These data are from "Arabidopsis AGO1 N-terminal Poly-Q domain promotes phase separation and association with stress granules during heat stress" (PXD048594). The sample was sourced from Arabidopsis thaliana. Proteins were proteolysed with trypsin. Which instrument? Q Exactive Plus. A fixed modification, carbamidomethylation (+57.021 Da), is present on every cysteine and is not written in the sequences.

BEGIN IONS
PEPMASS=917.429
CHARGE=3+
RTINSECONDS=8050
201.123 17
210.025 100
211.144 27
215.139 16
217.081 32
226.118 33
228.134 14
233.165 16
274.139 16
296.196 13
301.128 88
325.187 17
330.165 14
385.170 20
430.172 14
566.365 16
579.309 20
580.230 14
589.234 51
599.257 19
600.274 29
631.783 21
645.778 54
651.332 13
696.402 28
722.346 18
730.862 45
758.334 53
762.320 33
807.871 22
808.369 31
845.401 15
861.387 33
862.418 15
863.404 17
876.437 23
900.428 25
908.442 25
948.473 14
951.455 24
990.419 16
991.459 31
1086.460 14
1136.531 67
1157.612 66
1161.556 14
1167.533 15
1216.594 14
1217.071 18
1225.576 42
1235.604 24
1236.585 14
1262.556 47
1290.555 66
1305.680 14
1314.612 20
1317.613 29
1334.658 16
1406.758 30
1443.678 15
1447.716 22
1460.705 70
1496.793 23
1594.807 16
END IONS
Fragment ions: y5 651.33 | y7 +WN 951.46 | y9 +GQ 1136.53 | y10 +V 1235.60 | y12 +PQ 1460.71 | y12^2 730.86 | y21^2 1225.58 | b2 +YH 301.13 | b3 +E 430.17 | b10^2 589.23 | b11 +L 1290.56 | b11^2 645.78 | b13^2 +PQ 758.33 | b14^2 +V 807.87 | y12-17 1443.68 | y12-17^2 722.35 | y21-17^2 1217.07 | b10-18^2 580.23 | a11 1262.56 | int(PQV) 325.19 | b14^2+i 808.37
Match: YHESGREGTCLPQVGQWNMMNKK [90%]
Modified residues: only the fixed ones
Theoretical neutral mass: 2749.2523 Da
Intensity explained: 44%
Bond coverage: 8 of 22
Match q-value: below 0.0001
Neutral mass: 2749.265 Da
Order not fixed by the main ion series: Y1-H2, S4-C10, P12-Q13, G15-Q16, W17-N18, M19-K23